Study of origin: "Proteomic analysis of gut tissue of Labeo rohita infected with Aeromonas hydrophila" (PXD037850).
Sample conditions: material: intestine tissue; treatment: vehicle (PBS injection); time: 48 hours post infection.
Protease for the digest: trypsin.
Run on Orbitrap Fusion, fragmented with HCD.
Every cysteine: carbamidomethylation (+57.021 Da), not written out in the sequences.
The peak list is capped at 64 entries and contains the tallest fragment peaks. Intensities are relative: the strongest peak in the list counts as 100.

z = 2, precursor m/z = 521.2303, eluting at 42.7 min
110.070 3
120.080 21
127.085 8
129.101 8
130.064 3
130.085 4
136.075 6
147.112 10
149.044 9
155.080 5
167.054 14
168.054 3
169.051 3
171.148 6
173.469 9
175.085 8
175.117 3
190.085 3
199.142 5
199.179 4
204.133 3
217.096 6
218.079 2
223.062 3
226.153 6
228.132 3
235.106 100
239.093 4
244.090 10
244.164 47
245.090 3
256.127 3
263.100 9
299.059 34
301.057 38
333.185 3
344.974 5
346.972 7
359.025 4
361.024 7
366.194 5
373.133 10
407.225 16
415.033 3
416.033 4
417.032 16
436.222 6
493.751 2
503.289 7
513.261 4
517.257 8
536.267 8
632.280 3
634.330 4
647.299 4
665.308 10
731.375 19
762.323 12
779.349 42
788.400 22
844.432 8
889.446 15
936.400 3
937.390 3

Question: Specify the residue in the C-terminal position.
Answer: K = lysine.

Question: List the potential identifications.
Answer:
* DFNEEYPK 99%

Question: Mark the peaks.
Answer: 235.106 = a2; 244.164 = y2; 779.349 = y6; 120.080 = imm. F; 407.225 = y3; 762.323 = y6-NH3; 373.133 = internal NEE; 147.112 = y1; 665.308 = y5; 244.090 = internal NE; 263.100 = b2; 129.101 = y1-H2O; 536.267 = y4; 136.075 = imm. Y; 226.153 = y2-H2O; 130.085 = y1-NH3; 647.299 = y5-H2O; 245.090 = b2-H2O